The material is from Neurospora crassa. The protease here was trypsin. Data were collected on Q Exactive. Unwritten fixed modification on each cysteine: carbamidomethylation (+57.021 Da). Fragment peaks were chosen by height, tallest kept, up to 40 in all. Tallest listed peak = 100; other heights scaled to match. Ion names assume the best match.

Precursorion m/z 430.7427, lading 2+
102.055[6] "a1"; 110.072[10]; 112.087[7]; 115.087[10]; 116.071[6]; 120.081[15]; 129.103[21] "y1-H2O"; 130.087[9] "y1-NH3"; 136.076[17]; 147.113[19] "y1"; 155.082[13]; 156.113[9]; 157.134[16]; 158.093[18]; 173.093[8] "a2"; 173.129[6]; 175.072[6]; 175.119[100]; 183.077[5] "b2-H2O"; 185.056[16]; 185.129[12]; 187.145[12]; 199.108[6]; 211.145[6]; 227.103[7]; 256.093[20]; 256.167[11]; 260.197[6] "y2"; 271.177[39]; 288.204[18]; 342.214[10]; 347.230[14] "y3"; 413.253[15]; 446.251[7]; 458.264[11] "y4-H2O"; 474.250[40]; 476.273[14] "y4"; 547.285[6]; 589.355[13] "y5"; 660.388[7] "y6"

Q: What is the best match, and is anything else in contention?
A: EAALESLK (0.90)